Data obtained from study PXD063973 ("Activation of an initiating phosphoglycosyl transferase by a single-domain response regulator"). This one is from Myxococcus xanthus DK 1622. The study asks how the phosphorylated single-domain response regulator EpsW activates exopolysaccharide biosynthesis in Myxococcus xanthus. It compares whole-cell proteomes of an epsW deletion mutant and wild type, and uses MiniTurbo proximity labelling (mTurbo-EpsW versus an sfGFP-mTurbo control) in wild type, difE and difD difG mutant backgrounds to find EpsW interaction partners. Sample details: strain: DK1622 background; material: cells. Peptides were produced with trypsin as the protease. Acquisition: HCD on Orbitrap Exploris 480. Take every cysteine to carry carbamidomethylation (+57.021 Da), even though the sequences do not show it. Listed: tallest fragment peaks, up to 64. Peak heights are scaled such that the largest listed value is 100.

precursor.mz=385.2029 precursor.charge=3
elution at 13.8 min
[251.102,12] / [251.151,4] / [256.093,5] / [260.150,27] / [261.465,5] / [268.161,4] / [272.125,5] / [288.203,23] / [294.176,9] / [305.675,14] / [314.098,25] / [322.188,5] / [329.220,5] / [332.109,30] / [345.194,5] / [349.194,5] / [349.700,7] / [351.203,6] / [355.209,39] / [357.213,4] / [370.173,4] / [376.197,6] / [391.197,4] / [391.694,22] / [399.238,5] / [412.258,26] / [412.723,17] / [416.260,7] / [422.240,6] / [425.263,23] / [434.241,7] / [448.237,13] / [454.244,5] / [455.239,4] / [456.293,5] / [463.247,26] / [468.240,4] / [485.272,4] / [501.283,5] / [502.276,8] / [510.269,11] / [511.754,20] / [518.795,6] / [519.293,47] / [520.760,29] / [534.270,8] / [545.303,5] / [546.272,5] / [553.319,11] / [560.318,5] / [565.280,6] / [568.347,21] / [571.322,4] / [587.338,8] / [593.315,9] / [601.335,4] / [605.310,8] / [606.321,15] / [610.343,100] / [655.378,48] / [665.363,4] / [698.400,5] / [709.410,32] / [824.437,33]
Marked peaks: 288.203 = y2+ +LR; 425.263 = y3+ +H; 553.319 = y4+ +Q; 610.343 = y5+ +G; 305.675 = y5++; 709.410 = y6+ +V; 355.209 = y6++; 824.437 = y7+ +D; 412.723 = y7++; 463.247 = y8++ +T; 520.760 = y9++ +D; 593.315 = y5-NH3+; 454.244 = y8-H2O++; 511.754 = y9-H2O++; 251.151 = internal HL; 272.125 = internal DVG; 314.098 = internal DTD-H2O; 332.109 = internal DTD
ID: IDTDVGQHLR 0.99
Formula: C48H80N16O17
Precursor error: -1.6 ppm
Share of listed intensity explained: 51%
Bond coverage: 8 of 9
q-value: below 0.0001
Protein match: histidine kinase (MXAN_4432, Q1D420)
Order taken from the database: L9-R10
Further peaks fit a co-eluting peptide: LSGVPAPK (2+, m/z 384.73): 357.213 = b4+; 412.258 = y4+; 568.347 = y6+; 655.378 = y7+